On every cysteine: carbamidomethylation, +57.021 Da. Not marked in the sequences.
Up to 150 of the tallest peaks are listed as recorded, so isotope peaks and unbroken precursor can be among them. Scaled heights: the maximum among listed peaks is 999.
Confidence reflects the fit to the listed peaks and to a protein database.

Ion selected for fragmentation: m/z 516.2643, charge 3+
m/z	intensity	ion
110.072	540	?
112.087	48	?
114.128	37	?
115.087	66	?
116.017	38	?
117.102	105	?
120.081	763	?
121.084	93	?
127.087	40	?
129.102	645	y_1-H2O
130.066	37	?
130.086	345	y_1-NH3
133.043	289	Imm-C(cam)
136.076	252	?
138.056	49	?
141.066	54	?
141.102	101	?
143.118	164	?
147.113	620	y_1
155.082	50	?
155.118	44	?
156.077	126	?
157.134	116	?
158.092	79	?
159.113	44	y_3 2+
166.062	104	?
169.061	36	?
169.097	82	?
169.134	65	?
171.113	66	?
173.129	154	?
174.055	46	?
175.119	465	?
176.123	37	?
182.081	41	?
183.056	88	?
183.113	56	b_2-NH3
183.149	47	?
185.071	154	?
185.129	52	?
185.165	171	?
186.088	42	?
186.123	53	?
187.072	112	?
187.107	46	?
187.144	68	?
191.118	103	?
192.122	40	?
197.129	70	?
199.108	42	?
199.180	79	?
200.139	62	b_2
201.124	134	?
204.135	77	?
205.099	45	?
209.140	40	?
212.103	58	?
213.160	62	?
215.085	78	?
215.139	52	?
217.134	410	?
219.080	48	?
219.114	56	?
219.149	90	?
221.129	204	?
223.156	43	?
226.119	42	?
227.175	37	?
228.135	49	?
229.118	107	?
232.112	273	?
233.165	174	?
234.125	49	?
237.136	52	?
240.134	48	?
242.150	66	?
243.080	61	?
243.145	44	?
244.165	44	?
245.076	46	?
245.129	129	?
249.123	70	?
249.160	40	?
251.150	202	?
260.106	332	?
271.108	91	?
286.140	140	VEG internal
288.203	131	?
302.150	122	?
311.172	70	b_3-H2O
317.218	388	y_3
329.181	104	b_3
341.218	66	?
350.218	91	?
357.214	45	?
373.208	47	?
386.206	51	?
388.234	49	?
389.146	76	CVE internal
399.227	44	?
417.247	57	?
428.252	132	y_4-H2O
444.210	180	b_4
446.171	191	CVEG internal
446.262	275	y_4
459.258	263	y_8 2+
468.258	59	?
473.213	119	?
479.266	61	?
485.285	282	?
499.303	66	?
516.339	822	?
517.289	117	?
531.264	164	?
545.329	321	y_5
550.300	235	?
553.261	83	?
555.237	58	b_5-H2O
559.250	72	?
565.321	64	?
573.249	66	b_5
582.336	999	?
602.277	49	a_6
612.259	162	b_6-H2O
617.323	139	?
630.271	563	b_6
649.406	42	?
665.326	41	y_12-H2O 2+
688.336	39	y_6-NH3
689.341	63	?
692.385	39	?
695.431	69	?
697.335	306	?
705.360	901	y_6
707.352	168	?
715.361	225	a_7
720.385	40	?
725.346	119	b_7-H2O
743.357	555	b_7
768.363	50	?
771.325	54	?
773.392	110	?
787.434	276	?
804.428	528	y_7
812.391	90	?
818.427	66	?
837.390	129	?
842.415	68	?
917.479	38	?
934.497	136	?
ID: KAEDEGIVCVEGIK (confidence 99%)
Modified residues: only the fixed ones; Formula: C65H111N17O24S; Precursor mass error: +0.1 ppm; Intensity explained: 35%; Cleavages seen: 11 of 13; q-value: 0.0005; Observed mass: 1545.771 Da; Termini: one end was not made by the enzyme; Order not shown by the fragments: K1-A2, G12-I13

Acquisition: Organisms in this study: Spodoptera frugiperda and Trichoplusia ni. Peptides were produced with trypsin as the protease. The software merged each recognised isotope cluster into one peak at charge 1.